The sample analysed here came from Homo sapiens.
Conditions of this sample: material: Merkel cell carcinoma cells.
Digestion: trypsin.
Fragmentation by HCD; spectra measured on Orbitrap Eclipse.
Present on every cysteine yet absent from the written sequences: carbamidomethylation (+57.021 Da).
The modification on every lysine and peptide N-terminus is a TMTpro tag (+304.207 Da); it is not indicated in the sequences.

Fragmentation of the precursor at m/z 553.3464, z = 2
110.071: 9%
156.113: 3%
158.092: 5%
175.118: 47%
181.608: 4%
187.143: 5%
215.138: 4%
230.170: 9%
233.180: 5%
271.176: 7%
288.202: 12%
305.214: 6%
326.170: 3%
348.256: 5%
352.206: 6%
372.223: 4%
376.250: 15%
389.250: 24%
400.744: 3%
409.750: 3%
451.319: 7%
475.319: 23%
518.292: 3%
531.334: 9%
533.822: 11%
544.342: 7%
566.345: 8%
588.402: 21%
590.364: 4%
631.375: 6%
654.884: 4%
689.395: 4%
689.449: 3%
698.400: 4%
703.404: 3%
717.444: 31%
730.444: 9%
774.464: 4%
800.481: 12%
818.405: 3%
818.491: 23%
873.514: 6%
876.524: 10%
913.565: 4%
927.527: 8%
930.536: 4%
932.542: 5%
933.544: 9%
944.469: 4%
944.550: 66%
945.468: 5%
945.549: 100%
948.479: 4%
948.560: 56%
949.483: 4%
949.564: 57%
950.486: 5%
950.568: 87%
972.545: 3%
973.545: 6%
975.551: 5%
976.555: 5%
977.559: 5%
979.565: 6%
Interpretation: AVLETIR, near certain
PTMs: only the fixed ones; Calculated monoisotopic mass: 1104.6827 Da; Explained intensity: 32%; Cleavages seen: 6 of 6; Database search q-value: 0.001
Fragment assignments:
mz,ion
158.092,y1-NH3
175.118,y1
271.176,y2-NH3
288.202,y2
305.214,whole tag
348.256,a1
372.223,y3-NH3
376.250,b1
389.250,y3
475.319,b2
518.292,y4
544.342,precursor-H2O++
588.402,b3
631.375,y5
689.449,a4
717.444,b4
730.444,y6
800.481,b5-H2O
818.491,b5
913.565,b6-H2O